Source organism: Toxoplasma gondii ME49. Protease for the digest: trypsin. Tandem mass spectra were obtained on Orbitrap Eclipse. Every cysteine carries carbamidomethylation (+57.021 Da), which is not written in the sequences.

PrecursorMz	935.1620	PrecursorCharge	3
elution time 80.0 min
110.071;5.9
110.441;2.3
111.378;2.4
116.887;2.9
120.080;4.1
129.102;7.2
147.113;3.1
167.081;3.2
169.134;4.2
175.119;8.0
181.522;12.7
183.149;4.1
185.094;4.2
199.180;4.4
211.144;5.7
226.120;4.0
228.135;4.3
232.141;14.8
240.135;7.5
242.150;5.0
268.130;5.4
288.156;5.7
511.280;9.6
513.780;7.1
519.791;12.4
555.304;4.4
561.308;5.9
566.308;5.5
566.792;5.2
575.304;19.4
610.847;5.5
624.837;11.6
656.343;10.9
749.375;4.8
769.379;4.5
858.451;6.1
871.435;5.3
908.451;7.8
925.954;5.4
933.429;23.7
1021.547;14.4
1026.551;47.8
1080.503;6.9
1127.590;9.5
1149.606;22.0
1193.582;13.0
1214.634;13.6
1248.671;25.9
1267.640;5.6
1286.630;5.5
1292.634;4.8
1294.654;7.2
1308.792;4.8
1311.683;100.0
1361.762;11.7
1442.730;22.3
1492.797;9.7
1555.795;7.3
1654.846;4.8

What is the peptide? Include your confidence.
1. SSIIQQHNLQVIMPSTPANTFHALR (99%)

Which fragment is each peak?
110.071 → imm(H)
120.080 → imm(F)
167.081 → internal PS-H2O
175.119 → y1
185.094 → internal PS
228.135 → internal NL
242.150 → internal IQ
288.156 → b3
511.280 → b9 2+
513.780 → y9 2+
555.304 → y10-H2O 2+
566.308 → b10-H2O 2+
566.792 → b10-NH3 2+
575.304 → b10 2+
624.837 → b11 2+
656.343 → y12 2+
858.451 → y7
908.451 → b8
1021.547 → b9
1026.551 → y9
1127.590 → y10
1149.606 → b10
1214.634 → y11
1248.671 → b11
1294.654 → y12-NH3
1311.683 → y12
1361.762 → b12
1442.730 → y13
1492.797 → b13
1555.795 → y14
1654.846 → y15

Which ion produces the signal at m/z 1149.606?
m/z 1149.606 corresponds to b10, i.e. the first 10 residues (SSIIQQHNLQ), charge 1+.

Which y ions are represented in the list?
y1, y7, y9, y10, y11, y12, y13, y14 and y15.

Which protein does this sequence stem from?
2-oxoglutarate dehydrogenase, mitochondrial (TGME49_244200, S8F732), residues 891 to 915.

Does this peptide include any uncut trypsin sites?
No.